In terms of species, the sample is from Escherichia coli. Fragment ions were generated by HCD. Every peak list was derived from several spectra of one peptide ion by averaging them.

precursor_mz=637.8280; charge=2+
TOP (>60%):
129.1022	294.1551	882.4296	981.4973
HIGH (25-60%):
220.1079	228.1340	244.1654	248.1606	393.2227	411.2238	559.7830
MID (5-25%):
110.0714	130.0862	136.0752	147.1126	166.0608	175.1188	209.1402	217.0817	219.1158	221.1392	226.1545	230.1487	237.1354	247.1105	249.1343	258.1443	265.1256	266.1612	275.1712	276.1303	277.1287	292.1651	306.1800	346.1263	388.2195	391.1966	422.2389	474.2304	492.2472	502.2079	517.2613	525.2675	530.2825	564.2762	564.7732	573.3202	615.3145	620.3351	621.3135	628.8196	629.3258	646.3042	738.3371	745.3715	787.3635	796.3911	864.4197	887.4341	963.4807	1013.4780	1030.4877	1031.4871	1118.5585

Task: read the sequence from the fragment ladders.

Precursor m/z 637.8280 at 2+ works out to 1273.641 Da neutral mass.

y series, read from the C-terminus, starting from water plus a proton (19.018):
y1 147.1126: +128.0948 = K
y2 244.1654: +97.0528 = P
y4 388.2195: +144.0541 = a mass that would fit G + S
y5 517.2613: +129.0418 = E
y6 646.3042: +129.0429 = E
y7 745.3715: +99.0673 = V
y8 882.4296: +137.0581 = H
y9 981.4973: +99.0677 = V
y10 1118.5585: +137.0612 = H
End of the y ladder to MH+: 156.09 = a mass that would fit R, or G + V

From the N-terminus, the b series, with one proton (1.007) as its origin:
b2 294.1551: +293.1478 = a mass that would fit H + R
b3 393.2227: +99.0676 = V
b4 530.2825: +137.0598 = H
b? 887.4341: +357.1516 = an unread stretch
b? 1031.4871: +144.0530 = a mass that would fit G + S
What remains between the final b ion and the whole peptide (MH+, less water)? 225.15 = a mass that would fit K + P

The steps fix (156.09 Da)HVHVEE(144.0530 Da)PK, where a mass stands for residues that they leave open.

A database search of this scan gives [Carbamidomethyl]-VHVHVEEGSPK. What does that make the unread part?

[Carbamidomethyl]-V weighs 156.090, for the gap of 156.09.
GS weighs 144.053, for the gap of 144.0530.
The peptide's calculated mass is 1273.641 Da.

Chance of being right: 0.95
Peak assignments: H immonium = 110.0714; a1 = 129.1022; y1-NH3 = 130.0862; y1 = 147.1126; int(HV-CO) = 209.1402; y2-H2O = 226.1545; int(HV) = 237.1354; y2 = 244.1654; a2 = 266.1612; b2 = 294.1551; y4 = 388.2195; b3 = 393.2227; y5 = 517.2613; b4 = 530.2825; y10 2+ = 559.7830; b10 2+ = 564.7732; precursor-H2O 2+ = 628.8196; precursor-H2O 2+ iso1 = 629.3258; y6 = 646.3042; y7 = 745.3715; y8-H2O = 864.4197; y8 = 882.4296; b7 = 887.4341; y9-H2O = 963.4807; y9 = 981.4973; b9-H2O = 1013.4780; b9 = 1031.4871; y10 = 1118.5585